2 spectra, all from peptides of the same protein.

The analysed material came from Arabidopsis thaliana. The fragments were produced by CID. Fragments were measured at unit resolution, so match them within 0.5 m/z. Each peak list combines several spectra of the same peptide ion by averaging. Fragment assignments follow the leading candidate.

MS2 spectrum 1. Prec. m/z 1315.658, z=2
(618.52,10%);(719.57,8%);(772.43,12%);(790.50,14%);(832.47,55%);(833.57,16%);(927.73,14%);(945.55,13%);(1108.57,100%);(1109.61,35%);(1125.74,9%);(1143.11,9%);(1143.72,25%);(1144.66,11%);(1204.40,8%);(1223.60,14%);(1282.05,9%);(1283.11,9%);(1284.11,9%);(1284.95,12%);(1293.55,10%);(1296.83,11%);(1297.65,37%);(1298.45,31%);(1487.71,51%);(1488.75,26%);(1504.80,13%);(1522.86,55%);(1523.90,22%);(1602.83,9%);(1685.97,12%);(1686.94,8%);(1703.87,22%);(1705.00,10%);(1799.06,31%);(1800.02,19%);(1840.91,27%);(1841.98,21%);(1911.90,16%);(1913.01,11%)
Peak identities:
618.52	b(3)
719.57	b(4)
772.43	b(5)-H2O
790.50	b(5)
832.47	y(6)
833.57	y(6) M+1
927.73	b(6)
945.55	y(7)
1108.57	y(8)
1109.61	y(8) M+1
1125.74	b(8)-H2O
1143.72	b(8)
1144.66	b(8) M+1
1223.60	y(9)
1487.71	y(11)
1488.75	y(11) M+1
1504.80	b(11)-H2O
1522.86	b(11)
1523.90	b(11) M+1
1602.83	y(12)
1685.97	b(12)
1686.94	b(12) M+1
1703.87	y(13)
1705.00	y(13) M+1
1799.06	b(13)
1800.02	b(13) M+1
1840.91	y(14)
1841.98	y(14) M+1
1911.90	y(15)
1913.01	y(15) M+1
First choice: (itraq8)-SLLTAHTDTYDYLPYFYSR
Probability correct: 99%
Lower-ranked matches: none

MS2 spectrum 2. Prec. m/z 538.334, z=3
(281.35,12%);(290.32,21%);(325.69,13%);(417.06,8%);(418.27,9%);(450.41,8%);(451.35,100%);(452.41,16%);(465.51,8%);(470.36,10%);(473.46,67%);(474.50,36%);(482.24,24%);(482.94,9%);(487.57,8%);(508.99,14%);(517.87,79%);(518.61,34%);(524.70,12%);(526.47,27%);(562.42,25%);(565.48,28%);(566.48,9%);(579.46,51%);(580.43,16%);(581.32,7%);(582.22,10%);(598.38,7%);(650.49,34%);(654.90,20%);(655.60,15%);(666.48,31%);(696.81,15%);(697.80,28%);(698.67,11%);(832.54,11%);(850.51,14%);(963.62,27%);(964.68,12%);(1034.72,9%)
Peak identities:
290.32	y(2)(2+)
417.06	y(5)-H2O(2+) or b(5)-H2O(2+)
418.27	b(1)
451.35	y(1)
452.41	y(1) M+1
465.51	y(6)-H2O(2+)
473.46	b(6)-H2O(2+)
482.24	b(6)(2+)
508.99	b(7)-H2O(2+)
517.87	b(7)(2+)
562.42	y(2)-NH3
565.48	b(2)
566.48	b(2) M+1
579.46	y(2)
580.43	y(2) M+1
582.22	b(8)(2+)
598.38	y(8)(2+)
650.49	y(3)
666.48	b(3)
832.54	b(5)-H2O or y(5)-H2O
850.51	b(5) or y(5)
963.62	b(6)
964.68	b(6) M+1
1034.72	b(7)
First choice: (itraq8)-LFTPSLAQK(itraq8)
Probability correct: 99%
Lower-ranked matches: none

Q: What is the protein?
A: Monodehydroascorbate reductase, chloroplastic/mitochondrial (MDAR5, P92947).

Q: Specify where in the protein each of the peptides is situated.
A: LFTPSLAQK (255-263), SLLTAHTDTYDYLPYFYSR (382-400).

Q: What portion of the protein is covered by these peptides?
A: The peptides include 28 of the 493 residues of the protein (6%).